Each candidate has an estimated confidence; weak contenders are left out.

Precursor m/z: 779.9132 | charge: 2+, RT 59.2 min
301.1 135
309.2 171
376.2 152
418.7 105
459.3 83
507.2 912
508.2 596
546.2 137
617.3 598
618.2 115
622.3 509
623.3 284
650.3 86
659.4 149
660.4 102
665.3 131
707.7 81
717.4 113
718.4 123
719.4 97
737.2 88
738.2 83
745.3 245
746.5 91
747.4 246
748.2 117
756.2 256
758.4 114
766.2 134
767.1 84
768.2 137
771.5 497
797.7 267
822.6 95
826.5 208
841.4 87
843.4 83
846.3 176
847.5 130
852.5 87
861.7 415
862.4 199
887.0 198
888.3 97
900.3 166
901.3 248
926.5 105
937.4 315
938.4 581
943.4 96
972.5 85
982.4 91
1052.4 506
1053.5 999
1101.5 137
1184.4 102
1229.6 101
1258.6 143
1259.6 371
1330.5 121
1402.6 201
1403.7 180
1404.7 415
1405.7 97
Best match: [TMT6plex]-TQSIYDDMK[TMT6plex]
Match confidence: confident
Theoretical neutral mass: 1557.8114 Da; Precursor error: +0.3 ppm; Source protein: Excitatory amino acid transporter 2 (SLC1A2, P43004); Position in protein: 519-527; Taxon: Homo sapiens; Observed mass: 1557.812 Da; Residues whose order the peaks leave open: T1-Q2
Ions assigned:
y2+: 507.2
y3+: 622.3
b7+: 1052.4
b6+: 937.4
y5+: 900.3
y1+: 376.2
b4+: 659.4
b3+: 546.2
b5+: 822.6
y4+: 737.2
b2+: 459.3

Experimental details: The sample was prepared from Homo sapiens. Digestion of the proteins employed trypsin. MS/MS on Orbitrap Fusion, fragmentation by CID. Expect fragment mass errors of up to 0.5 m/z.